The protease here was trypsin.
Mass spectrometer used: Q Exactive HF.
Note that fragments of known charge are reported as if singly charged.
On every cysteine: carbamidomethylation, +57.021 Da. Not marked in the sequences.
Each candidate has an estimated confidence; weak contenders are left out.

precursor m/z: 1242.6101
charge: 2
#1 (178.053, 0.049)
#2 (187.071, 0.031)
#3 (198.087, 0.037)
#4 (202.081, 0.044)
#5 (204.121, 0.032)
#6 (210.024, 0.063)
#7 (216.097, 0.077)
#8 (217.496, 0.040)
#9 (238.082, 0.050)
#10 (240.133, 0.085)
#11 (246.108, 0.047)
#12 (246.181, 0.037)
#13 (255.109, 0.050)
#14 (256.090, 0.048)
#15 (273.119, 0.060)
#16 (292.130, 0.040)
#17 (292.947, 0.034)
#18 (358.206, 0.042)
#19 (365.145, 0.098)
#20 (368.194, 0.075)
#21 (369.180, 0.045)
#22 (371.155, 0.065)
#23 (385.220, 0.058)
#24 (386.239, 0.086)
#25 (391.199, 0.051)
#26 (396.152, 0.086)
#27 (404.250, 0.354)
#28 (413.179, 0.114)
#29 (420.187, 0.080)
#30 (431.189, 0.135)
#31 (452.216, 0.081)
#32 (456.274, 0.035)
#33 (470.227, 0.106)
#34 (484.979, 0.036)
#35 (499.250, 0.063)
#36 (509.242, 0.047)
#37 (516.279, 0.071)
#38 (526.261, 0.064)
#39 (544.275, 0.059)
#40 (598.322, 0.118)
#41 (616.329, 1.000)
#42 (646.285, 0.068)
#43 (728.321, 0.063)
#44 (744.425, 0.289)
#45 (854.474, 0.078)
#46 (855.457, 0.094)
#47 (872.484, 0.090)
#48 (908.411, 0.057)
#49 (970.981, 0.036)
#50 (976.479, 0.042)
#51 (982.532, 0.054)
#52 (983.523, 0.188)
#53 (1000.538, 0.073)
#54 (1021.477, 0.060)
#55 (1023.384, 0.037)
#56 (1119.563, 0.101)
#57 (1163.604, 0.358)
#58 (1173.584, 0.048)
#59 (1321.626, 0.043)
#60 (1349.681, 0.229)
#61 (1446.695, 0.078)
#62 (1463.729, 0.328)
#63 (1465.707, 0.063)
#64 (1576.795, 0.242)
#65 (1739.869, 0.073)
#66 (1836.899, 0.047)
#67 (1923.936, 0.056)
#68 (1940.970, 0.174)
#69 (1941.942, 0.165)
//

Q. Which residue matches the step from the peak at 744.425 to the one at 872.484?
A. Observed 128.059, residue mass 128.059, matched to glutamine (Q).

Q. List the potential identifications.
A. SASQGISNYLNWYQQKPDGTVK (0.99)

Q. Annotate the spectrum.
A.
* 198.087 = internal SQ-H2O
* 202.081 = internal SN
* 216.097 = internal SQ
* 246.108 = b3
* 246.181 = y2
* 255.109 = internal SQG-H2O
* 273.119 = internal SQG
* 292.130 = internal YQ
* 365.145 = internal SNY
* 371.155 = internal PDGT
* 385.220 = internal QQK
* 386.239 = y4-H2O
* 391.199 = internal NYL
* 404.250 = y4
* 413.179 = b5-H2O
* 420.187 = internal YQQ
* 431.189 = b5
* 470.227 = internal PDGTV
* 516.279 = a6
* 526.261 = b6-H2O
* 544.275 = b6
* 598.322 = y6-H2O
* 616.329 = y6
* 728.321 = b8-NH3
* 744.425 = y7
* 854.474 = y8-H2O
* 855.457 = y8-NH3
* 872.484 = y8
* 908.411 = b9
* 970.981 = y16++
* 982.532 = y9-H2O
* 983.523 = y9-NH3
* 1000.538 = y9
* 1163.604 = y10
* 1321.626 = b12
* 1349.681 = y11
* 1446.695 = y12-NH3
* 1463.729 = y12
* 1576.795 = y13
* 1739.869 = y14
* 1836.899 = y15-NH3
* 1923.936 = y16-NH3
* 1940.970 = y16

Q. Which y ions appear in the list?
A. y2, y4, y6, y7, y8, y9, y10, y11, y12, y13, y14 and y16.

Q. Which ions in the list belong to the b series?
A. b3, b5, b6, b9 and b12.

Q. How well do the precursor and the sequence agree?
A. The calculated value is m/z 1242.6113, and the resulting error is -1.0 ppm.